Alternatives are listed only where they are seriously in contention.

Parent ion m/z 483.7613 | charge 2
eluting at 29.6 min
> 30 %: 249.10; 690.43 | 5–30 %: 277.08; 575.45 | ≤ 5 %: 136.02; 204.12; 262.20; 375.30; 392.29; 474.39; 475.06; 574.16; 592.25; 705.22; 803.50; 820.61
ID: YIDSILDK (almost certain, 99%)
Modified residues: none; Calculated mass: 965.5070 Da; Error: +1.1 ppm; Share of listed intensity explained: 95%; Cleavages seen: 5 of 7; Organism: Anaerotignum neopropionicum; Stretches of unproven order: S4-I5, D7-K8
Ion assignments:
y6	690.43
a2	249.10
b2	277.08
y5	575.45
y7	803.50
parent-H2O(2+)	475.06
y3	375.30
b3	392.29
y2	262.20

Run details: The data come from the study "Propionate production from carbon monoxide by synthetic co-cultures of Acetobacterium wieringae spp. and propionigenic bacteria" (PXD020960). Species in the dataset: Acetobacterium wieringae and Anaerotignum neopropionicum DSM 3847. Sample details: strain: Acetobacterium wieringae strain JM + Anaerotignum neopropionicum DSM 3847; material: cell pellet; treatment: carbon monoxide with 20 mM acetate; medium: basal medium with 1 mM formate, 0.1 g/L yeast extract, 20 mM acetate, CO/N2/CO2 (50:30:20) headspace; time: day 15; extract: SDS lysate, in-gel trypsin digest; fraction: gel slice 3. Proteolytic enzyme: trypsin. The fragmentation method was CID, and the measurements were made on LTQ Orbitrap. MS2 resolution: low (0.5 m/z tolerance).